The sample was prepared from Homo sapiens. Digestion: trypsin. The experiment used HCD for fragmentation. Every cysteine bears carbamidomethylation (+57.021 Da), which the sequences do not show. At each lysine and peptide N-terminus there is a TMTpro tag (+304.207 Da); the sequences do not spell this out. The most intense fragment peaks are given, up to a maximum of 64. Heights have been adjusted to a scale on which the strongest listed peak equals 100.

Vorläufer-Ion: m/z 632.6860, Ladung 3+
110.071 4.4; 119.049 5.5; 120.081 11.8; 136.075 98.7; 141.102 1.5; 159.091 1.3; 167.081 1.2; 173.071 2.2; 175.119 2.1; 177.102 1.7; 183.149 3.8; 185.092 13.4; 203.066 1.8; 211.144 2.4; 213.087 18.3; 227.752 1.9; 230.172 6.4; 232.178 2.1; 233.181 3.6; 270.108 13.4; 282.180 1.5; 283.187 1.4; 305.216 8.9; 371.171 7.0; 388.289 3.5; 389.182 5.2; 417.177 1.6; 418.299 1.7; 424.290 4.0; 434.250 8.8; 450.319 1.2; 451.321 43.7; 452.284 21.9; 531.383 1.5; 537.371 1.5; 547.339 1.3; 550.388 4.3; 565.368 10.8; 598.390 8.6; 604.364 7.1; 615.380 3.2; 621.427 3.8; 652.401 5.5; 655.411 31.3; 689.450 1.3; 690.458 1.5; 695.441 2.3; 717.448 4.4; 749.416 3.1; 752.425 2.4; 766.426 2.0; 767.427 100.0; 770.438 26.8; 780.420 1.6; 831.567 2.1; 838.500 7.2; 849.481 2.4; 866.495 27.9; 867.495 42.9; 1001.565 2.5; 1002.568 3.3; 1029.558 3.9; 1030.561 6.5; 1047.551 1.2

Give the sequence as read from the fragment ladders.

Precursor m/z 632.6860 at 3+ works out to 1895.036 Da neutral mass.

Take water plus a proton (19.018) as the start and read the y series from the C-terminus:
y1 451.321: +432.303 = K(+304.21)
y2 598.390: +147.069 = F
y3 655.411: +57.021 = G
y4 770.438: +115.027 = D
y5 867.495: +97.057 = P
y6 1030.561: +163.066 = Y
Gap between the last y ion and the whole peptide (MH+): 865.48 = an unread stretch

Beginning at a proton (1.007), read the b ions from the N-terminus:
b1 452.284: +451.277 = F with the terminal +304.21
b2 565.368: +113.084 = L/I
b3 652.401: +87.033 = S
b4 767.427: +115.026 = D
b5 866.495: +99.068 = V
b6 1029.558: +163.063 = Y

The matching peptide is FLSDVYPDGFK; 1895.033 Da is its calculated mass. The ladders do not distinguish L from I.

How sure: near certain, 99%
Fragment ions:
767.427: b4
136.075: immonium Y
451.321: y1
867.495: y5
655.411: y3
866.495: b5
770.438: y4
452.284: b1
213.087: internal-PD
270.108: internal-PDG
185.092: internal-PD-CO
120.081: immonium F
565.368: b2
305.216: cleaved tag
434.250: y5^2
598.390: y2
838.500: a5
1030.561: y6
652.401: b3
424.290: a1
1029.558: b6
749.416: b4-H2O
1001.565: a6
849.481: y5-H2O
752.425: y4-H2O
203.066: internal-SD
417.177: internal-PDGF
537.371: a2